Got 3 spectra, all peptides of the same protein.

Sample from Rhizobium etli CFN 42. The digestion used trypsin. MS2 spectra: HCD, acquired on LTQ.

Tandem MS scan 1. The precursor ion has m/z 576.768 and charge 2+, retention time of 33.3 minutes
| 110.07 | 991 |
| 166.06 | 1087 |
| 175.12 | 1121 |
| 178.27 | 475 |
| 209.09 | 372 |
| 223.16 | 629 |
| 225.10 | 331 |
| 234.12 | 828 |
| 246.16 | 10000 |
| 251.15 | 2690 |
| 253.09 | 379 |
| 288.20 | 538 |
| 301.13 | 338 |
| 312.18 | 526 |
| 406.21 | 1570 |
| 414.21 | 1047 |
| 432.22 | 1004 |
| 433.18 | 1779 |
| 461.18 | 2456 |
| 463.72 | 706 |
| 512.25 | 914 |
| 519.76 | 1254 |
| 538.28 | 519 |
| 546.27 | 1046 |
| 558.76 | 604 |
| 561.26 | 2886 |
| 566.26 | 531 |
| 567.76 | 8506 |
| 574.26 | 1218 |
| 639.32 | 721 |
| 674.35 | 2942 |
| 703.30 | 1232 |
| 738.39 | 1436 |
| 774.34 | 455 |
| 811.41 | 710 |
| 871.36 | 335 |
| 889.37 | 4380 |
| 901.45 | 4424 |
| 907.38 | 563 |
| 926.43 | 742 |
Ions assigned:
* 175.12 = y1 +R
* 246.16 = y2 +A
* 432.22 = y4 +AD
* 561.26 = y5 +E
* 674.35 = y6 +L
* 811.41 = y7 +H
* 406.21 = y7 2+
* 926.43 = y8 +D
* 463.72 = y8 2+
* 512.25 = y9 2+ +P
* 907.38 = b8
* 414.21 = y4-H2O
* 209.09 = b2-H2O
* 461.18 = b4-H2O
* 574.26 = b5-H2O
* 703.30 = b6-H2O
* 774.34 = b7-H2O
* 889.37 = b8-H2O
* 567.76 = parent-H2O 2+
* 225.10 = internal-DH-CO
* 253.09 = internal-DH
* 110.07 = immonium H
Proposed peptide: EPDHLEADAR
Conf.: 99%
Further peaks fit a co-eluting peptide: IHYVTPEHR, 2+, precursor 576.30. Ions: b2 251.15, y2 312.18, y4 538.28, y5 639.32, y6 738.39, y7 901.45

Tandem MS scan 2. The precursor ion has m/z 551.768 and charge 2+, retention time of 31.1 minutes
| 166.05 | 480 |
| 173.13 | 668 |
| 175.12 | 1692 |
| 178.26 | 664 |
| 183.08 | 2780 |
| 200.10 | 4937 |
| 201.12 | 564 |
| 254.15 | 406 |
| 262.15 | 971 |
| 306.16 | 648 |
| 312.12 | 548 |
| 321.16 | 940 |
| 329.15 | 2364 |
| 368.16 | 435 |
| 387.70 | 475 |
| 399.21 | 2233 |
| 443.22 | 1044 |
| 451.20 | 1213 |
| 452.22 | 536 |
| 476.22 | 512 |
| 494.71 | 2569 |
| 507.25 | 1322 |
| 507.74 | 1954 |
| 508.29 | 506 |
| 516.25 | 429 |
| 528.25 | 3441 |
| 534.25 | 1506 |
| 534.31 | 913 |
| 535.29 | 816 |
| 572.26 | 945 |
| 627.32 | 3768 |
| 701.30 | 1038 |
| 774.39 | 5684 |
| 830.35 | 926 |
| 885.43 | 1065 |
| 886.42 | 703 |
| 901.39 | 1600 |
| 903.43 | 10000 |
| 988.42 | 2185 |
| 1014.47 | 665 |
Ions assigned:
* 175.12 = y1 +R
* 262.15 = y2 +S
* 399.21 = y3 +H
* 528.25 = y4 +E
* 627.32 = y5 +V
* 774.39 = y6 +F
* 387.70 = y6 2+
* 903.43 = y7 +E
* 452.22 = y7 2+
* 516.25 = y8 2+ +Q
* 200.10 = b2 +AQ
* 329.15 = b3 +E
* 476.22 = b4 +F
* 885.43 = y7-H2O
* 443.22 = y7-H2O 2+
* 1014.47 = y8-NH3
* 507.25 = y8-H2O 2+
* 507.74 = y8-NH3 2+
* 183.08 = b2-NH3
* 312.12 = b3-NH3
Proposed peptide: AQEFVEHSR
Conf.: 99%

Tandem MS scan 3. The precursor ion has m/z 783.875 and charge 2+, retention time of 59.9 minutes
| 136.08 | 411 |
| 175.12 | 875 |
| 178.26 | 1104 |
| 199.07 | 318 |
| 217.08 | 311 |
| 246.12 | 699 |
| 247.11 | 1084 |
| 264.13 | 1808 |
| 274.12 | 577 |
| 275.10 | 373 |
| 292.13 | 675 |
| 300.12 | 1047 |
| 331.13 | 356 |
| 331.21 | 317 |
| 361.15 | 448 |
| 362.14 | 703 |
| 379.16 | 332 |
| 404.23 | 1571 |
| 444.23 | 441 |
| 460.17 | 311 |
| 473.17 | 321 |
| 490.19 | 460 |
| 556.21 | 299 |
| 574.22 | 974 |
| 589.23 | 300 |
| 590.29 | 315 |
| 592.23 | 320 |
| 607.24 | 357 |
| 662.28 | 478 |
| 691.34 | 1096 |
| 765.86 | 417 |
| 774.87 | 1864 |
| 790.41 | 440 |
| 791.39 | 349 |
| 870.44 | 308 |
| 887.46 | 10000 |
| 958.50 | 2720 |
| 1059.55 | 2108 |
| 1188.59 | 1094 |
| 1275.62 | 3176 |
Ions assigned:
* 175.12 = y1 +R
* 404.23 = y4 +ASA
* 590.29 = y6 +AD
* 691.34 = y7 +T
* 790.41 = y8 +V
* 887.46 = y9 +P
* 444.23 = y9 2+
* 958.50 = y10 +A
* 1059.55 = y11 +T
* 1188.59 = y12 +E
* 1275.62 = y13 +S
* 292.13 = b2 +QY
* 379.16 = b3 +S
* 870.44 = y9-NH3
* 274.12 = b2-H2O
* 275.10 = b2-NH3
* 361.15 = b3-H2O
* 362.14 = b3-NH3
* 490.19 = b4-H2O
* 592.23 = b5-NH3
* 662.28 = b6-H2O
* 264.13 = a2
* 774.87 = parent-H2O 2+
* 199.07 = internal-SE-H2O
* 217.08 = internal-SE
* 136.08 = immonium Y
Proposed peptide: QYSETAPVTADASAR
Conf.: 99%

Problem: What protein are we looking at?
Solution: Hypothetical conserved protein (RHE_CH03343, Q2K4Y0).

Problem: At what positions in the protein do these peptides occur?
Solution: EPDHLEADAR (125-134), AQEFVEHSR (279-287), QYSETAPVTADASAR (329-343).

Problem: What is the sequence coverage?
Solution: Together they cover 34 out of 828 residues (4%).